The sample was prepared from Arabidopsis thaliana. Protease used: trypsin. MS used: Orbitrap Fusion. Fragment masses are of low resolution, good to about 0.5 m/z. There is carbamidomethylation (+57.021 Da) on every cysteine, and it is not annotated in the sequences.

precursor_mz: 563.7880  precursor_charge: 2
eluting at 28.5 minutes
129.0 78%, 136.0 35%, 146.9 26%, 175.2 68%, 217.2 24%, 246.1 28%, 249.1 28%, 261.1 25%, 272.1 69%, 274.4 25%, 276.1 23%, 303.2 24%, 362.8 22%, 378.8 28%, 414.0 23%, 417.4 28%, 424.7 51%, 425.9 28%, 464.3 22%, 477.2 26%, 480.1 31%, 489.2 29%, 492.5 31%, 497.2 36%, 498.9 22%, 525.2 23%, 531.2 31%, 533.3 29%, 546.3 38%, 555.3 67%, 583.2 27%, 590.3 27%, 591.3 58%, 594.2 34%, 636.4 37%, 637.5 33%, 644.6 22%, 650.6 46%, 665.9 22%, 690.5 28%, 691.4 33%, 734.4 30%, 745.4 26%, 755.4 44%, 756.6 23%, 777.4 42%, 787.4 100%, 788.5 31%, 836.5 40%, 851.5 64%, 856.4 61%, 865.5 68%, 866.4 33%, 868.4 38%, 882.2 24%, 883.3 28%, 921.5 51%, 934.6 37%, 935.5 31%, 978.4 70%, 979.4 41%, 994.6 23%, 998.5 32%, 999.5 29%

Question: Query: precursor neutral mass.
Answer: 1125.561 Da, calculated as (m/z − 1.00728) × 2.

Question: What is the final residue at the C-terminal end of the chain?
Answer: Arginine (R)

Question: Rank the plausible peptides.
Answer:
#1 KFSGLGQM[Oxidation]SR	99%

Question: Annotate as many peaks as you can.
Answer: 865.5 b8 | 175.2 y1 | 851.5 y8 | 594.2 y5 | 866.4 b8 13C | 998.5 y9 | 533.3 b5 | 417.4 y8-18(2+) | 690.5 a7 or y6-17 | 590.3 b6 | 276.1 b2

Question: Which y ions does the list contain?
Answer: y1, y5, y8 and y9.

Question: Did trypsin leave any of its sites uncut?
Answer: 1, C-terminal to K1.